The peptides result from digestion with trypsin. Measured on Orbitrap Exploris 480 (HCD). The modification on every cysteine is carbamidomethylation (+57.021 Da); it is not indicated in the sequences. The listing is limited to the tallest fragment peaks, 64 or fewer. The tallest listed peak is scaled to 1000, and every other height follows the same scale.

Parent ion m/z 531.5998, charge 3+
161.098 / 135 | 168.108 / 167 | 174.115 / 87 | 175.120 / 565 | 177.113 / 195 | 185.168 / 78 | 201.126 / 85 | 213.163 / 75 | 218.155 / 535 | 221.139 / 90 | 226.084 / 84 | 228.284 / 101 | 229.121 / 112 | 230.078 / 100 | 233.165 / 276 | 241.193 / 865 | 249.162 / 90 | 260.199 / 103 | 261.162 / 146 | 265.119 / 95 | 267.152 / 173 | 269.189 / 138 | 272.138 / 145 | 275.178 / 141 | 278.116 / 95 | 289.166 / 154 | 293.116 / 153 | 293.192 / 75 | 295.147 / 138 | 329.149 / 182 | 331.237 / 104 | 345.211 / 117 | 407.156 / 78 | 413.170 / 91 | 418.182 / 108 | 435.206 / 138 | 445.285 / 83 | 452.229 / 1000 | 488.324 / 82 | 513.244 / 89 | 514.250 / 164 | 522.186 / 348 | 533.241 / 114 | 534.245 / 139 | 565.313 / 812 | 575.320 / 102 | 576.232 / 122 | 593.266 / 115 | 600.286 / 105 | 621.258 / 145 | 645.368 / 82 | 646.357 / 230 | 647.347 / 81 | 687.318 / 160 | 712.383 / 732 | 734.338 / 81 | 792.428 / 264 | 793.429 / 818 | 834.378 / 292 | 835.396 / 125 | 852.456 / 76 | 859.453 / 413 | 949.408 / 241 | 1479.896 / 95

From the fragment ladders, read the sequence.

In neutral form, the 3+ precursor at m/z 531.5998 has a mass of 1591.778 Da.

From a start of water plus a proton (19.018), the y ions read from the C-terminal end:
y1 175.120: +156.102 = R
y2 289.166: +114.046 = N
y3 452.229: +163.063 = Y
y4 565.313: +113.084 = L/I
y5 712.383: +147.070 = F
y6 859.453: +147.070 = F
The gap from the last y ion to the whole peptide (MH+) is 733.33, which corresponds to a stretch of undetermined residues

b fragments, read from the N-terminus, starting with one proton (1.007):
b2 293.116: +292.109 = a mass that would fit E + Y
b3 407.156: +114.040 = N
b4 522.186: +115.030 = D
b5 621.258: +99.072 = V
b6 734.338: +113.080 = L/I

These singly charged ions give only part of the sequence: {292.109}NDVLFFLYNR. L is written for L/I.

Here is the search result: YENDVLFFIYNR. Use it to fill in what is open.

- YE: calculated 292.106, observed 292.109
Whole peptide: calculated 1591.767 Da, measured 1591.778.

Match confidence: 0.99
Labelled peaks: 175.120 = y1 | 265.119 = a2 | 272.138 = y2-NH3 | 289.166 = y2 | 293.116 = b2 | 329.149 = NDV internal | 407.156 = b3 | 435.206 = y3-NH3 | 452.229 = y3 | 522.186 = b4 | 565.313 = y4 | 621.258 = b5 | 712.383 = y5 | 734.338 = b6 | 859.453 = y6